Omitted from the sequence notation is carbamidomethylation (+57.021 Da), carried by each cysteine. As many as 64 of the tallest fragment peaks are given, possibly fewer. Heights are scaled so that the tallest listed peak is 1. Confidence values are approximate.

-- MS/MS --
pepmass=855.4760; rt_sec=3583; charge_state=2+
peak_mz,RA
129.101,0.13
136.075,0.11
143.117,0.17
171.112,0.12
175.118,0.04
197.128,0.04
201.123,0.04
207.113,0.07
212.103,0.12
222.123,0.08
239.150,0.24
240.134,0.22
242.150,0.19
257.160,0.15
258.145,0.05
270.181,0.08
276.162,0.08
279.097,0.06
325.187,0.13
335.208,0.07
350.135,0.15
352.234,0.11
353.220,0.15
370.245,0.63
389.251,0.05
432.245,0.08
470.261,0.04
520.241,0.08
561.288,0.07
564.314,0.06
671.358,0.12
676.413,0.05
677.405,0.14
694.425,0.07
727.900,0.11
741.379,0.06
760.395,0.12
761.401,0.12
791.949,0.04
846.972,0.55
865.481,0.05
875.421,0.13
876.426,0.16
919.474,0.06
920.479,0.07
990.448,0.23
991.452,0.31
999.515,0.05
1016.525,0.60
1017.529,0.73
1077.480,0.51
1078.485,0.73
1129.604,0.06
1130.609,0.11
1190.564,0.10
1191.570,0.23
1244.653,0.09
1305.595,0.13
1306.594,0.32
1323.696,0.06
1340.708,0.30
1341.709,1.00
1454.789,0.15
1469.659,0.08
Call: QKLPNLPGTSIEGVEK
Reliability: firm
Modified residues: none | Precursor mass error: +0.9 ppm | Share of listed intensity explained: 37% | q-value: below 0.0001 | From protein: transketolase (KIW84_066448, A0A9D4WI64) | Residues: 594-609 | Organism: Pisum sativum | Residues the ladder does not order: Q1-K2, P4-N5, G8-T9, S10-I11, G13-K16
Assigned peaks:
m/z 1017.529: y(10) iso1
m/z 370.245: b(3)
m/z 1016.525: y(10)
m/z 1340.708: y(13)
m/z 239.150: b(2)-H2O
m/z 240.134: b(2)-NH3
m/z 353.220: b(3)-NH3
m/z 257.160: b(2)
m/z 677.405: b(6)-NH3
m/z 325.187: internal LPN
m/z 129.101: y(1)-H2O
m/z 761.401: y(7)
m/z 352.234: b(3)-H2O
m/z 432.245: y(4)
m/z 694.425: b(6)
m/z 561.288: y(5)
m/z 920.479: y(9) iso1
m/z 919.474: y(9)
m/z 564.314: b(5)-NH3
m/z 1129.604: y(11)
m/z 258.145: y(2)-H2O
m/z 676.413: b(6)-H2O
Apparently also in the isolation window: GLAYDISDDQQDITR [z=2] - b(2) 171.112, y(1) 175.118, b(3) 242.150, y(3) 389.251, b(5) 520.241, y(6) 760.395, y(7) 875.421, y(8) 990.448, y(9) 1077.480, y(10) 1190.564, y(11) 1305.595

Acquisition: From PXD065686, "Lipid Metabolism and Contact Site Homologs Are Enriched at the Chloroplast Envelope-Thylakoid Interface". Source species: Lathyrus oleraceus. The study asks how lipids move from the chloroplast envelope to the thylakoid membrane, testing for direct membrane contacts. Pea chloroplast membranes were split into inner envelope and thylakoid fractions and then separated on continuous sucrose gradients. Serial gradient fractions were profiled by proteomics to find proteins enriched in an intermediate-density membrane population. Sample details: material: chloroplast membrane fraction; extract: sucrose gradient membrane fraction, in-gel tryptic digest. The protein sample was treated with trypsin for digestion. Tandem mass spectra were obtained on Orbitrap Eclipse.